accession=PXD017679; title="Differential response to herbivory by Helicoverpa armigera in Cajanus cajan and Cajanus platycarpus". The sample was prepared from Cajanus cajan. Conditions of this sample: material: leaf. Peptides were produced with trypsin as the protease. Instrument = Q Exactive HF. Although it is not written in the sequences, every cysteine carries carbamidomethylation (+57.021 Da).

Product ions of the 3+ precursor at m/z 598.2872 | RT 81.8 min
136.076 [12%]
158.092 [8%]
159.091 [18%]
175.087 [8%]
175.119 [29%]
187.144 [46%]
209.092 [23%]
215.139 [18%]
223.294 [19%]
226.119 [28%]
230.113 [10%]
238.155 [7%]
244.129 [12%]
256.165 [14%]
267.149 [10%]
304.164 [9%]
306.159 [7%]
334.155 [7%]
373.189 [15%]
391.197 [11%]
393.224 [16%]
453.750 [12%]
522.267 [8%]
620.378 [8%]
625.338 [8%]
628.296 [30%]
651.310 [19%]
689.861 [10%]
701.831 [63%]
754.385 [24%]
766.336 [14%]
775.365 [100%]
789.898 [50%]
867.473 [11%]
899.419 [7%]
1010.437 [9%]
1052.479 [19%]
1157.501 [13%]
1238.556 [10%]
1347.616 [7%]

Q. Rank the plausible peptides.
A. DKFFWFRDEEFAR
Confidence: confident

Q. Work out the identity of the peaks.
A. y1-NH3 (158.092), immonium W (159.091), y1 (175.119), b2-H2O (226.119), b2 (244.129), int(FW-CO) (306.159), int(FW) (334.155), b3-H2O (373.189), b3 (391.197), y3 (393.224), y4 (522.267), y9²⁺ (628.296), y5 (651.310), y10²⁺ (701.831), y6 (766.336), y11²⁺ (775.365), y8-NH3 (1052.479), y9-NH3 (1238.556)